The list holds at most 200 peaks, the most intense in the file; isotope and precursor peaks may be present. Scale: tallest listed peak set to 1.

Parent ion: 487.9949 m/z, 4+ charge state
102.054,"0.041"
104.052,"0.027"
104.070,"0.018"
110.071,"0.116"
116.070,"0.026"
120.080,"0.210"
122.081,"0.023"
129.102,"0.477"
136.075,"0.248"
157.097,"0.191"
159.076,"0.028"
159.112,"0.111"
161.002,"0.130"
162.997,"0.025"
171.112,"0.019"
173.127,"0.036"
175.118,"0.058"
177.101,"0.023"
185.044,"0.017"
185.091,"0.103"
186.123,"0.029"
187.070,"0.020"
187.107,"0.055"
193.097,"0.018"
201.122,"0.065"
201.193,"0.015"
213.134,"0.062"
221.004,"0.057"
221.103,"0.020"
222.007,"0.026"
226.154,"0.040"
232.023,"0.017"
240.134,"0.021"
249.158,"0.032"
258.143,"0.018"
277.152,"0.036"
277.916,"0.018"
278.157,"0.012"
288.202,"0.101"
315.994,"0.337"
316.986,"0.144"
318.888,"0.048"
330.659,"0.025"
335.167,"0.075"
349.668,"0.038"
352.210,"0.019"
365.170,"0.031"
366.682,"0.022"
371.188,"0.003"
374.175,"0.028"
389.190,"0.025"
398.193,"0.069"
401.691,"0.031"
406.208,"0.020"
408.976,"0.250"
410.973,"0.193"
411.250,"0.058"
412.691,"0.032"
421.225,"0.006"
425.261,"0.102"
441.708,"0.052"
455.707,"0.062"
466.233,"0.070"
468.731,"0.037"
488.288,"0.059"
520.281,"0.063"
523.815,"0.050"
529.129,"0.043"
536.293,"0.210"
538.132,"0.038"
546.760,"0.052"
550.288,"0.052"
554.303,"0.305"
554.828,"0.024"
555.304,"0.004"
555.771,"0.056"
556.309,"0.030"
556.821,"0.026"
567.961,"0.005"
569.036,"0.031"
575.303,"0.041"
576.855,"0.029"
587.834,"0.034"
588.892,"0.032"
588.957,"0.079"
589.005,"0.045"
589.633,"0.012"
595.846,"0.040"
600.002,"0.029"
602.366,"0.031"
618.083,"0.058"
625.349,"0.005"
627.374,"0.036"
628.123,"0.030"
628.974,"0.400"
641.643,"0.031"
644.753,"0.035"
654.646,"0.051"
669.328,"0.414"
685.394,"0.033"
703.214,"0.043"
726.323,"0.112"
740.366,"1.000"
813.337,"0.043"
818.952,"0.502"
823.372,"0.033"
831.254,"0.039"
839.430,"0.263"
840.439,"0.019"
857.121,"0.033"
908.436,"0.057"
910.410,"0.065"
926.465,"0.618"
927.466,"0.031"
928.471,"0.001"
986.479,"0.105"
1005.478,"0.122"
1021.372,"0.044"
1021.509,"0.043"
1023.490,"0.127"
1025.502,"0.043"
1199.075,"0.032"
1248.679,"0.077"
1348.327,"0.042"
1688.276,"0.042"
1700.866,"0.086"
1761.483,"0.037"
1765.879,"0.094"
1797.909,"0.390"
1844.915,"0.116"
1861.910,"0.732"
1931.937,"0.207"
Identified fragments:
102.054 → E immonium
104.052 → M immonium
110.071 → H immonium
136.075 → Y immonium
157.097 → a2
159.076 → int AD-28
159.112 → int SV-28
171.112 → int VA
173.127 → int LS-28
175.118 → y1
185.091 → b2
187.070 → int AD
187.107 → int SV
201.122 → int LS
213.134 → y3^2
240.134 → int SVA-18
249.158 → int YL-28
258.143 → int SVA
277.152 → int YL
278.157 → int YL iso1
288.202 → y2
335.167 → y5^2
365.170 → b7-18^2
374.175 → b7^2
425.261 → y3
455.707 → b8^2
466.233 → y16^4
520.281 → y9^2
536.293 → y4-18
546.760 → b10-18^2
554.303 → y4
555.304 → y4 iso1
588.957 → y15^3
669.328 → y5
740.366 → y6
839.430 → y7
840.439 → y7 iso1
910.410 → b8
926.465 → y8
927.466 → y8 iso1
928.471 → y8 iso2
1005.478 → b9-18
1023.490 → b9
1700.866 → y15-64
1797.909 → y16-64
1861.910 → y16
Peptide: SPSM(ox)RATYLSVADEHLR (99%)
Modified residues: oxidation on M4
Molecular formula: C82H133N25O28S
Theoretical neutral mass: 1947.9473 Da
Share of listed intensity explained: 53%
Protein match: Protein tweety homolog (TTYH2, A7YWH0)
Residues: 509-525

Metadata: The sample originates from Bos taurus. The peptides were not produced by a protease digestion step.